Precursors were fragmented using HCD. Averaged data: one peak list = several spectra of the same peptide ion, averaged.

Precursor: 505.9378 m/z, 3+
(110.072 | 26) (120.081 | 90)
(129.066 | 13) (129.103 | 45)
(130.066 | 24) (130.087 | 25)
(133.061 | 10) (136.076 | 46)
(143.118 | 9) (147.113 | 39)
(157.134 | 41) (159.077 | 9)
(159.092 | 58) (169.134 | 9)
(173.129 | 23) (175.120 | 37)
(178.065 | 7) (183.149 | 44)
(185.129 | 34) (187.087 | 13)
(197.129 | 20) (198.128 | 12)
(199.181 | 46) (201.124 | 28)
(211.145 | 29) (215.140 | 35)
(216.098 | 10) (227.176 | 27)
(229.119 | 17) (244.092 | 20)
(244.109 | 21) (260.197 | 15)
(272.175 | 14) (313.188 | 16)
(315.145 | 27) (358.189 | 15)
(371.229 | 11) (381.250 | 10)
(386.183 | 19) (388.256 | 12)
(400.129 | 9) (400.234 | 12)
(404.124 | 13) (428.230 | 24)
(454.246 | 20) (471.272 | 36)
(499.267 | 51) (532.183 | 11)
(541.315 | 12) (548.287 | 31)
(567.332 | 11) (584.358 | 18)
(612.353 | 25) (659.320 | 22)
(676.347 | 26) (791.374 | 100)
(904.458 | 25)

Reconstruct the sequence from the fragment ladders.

In neutral form, the 3+ precursor at m/z 505.9378 has a mass of 1514.792 Da.

Start at 19.018 (water plus a proton) and follow the y series from the C-terminus:
y1 147.113: +128.095 = K
y2 260.197: +113.084 = L/I
y3 388.256: +128.059 = Q
y ion 548.287: +160.031 = tentatively C + G, order unknown
y ion 676.347: +128.060 = Q
y ion 791.374: +115.027 = D
y ion 904.458: +113.084 = L/I
Step from the last y ion to MH+: 611.34 = an open gap

The b series is read from the N-terminus and starts from a proton (1.007):
b2 185.129: +184.122 = tentatively A + L/I, order unknown
b ion 313.188: +128.059 = tentatively Q, or A + G, order unknown
b ion 499.267: +186.079 = W
b ion 612.353: +113.086 = L/I

So far the sequence reads [184.122 Da][128.059 Da]WLLDQ[160.031 Da]QLK, with masses in place of the unread parts. Mass does not tell L from I, so L stands for either.

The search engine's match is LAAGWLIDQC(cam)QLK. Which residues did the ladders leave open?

184.122 = LA (calculated 184.121)
128.059 = AG (calculated 128.059)
160.031 = C(cam) (calculated 160.031)
Calculated mass 1514.792 Da; observed 1514.792 Da.

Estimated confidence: very high, 99%
Assigned peaks:
  147.113 y1
  260.197 y2
  388.256 y3
  548.287 y4
  676.347 y5
  791.374 y6
  904.458 y7
  185.129 b2
  313.188 b4
  499.267 b5
  612.353 b6
  129.103 y1-18
  130.087 y1-17
  371.229 y3-17
  659.320 y5-17
  157.134 a2
  471.272 a5
  584.358 a6
  315.145 AGW internal
  386.183 AAGW internal
  404.124 DQC(cam) internal
  428.230 AGWL internal
  532.183 DQC(cam)Q internal
  159.092 imm W